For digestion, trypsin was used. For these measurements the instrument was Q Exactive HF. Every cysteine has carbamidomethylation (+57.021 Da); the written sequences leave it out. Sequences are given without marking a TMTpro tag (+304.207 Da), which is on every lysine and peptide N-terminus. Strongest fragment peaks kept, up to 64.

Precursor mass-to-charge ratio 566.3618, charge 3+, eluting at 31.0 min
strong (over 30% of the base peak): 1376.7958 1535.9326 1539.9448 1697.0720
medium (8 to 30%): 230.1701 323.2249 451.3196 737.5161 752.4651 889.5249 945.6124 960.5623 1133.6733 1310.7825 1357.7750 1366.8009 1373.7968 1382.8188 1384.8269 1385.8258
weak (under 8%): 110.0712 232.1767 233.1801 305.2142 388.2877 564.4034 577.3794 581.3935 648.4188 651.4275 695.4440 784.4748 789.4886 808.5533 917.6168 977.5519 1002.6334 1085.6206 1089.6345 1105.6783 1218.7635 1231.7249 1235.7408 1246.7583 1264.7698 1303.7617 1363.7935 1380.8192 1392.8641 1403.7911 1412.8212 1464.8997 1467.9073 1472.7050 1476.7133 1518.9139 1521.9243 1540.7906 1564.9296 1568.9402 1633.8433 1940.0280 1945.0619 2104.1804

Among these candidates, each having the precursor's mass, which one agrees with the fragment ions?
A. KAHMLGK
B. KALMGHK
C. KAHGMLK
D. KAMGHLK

Choice C (KAHGMLK). b and y ion matches: 8 for A, 6 for B, 12 for C and 8 for D.

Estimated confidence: high
Peak identities:
| m/z | ion |
|---|---|
| 1697.0720 | prec |
| 752.4651 | y4 |
| 889.5249 | y5 |
| 451.3196 | y1 |
| 1133.6733 | b5 |
| 960.5623 | y6 |
| 945.6124 | b3 |
| 737.5161 | b1 |
| 1002.6334 | b4 |
| 1246.7583 | b6 |
| 110.0712 | H immonium |
| 305.2142 | tag ion |
| 564.4034 | y2 |
| 917.6168 | a3 |
| 808.5533 | b2 |
| 1105.6783 | a5 |
| 695.4440 | y3 |
| 1218.7635 | a6 |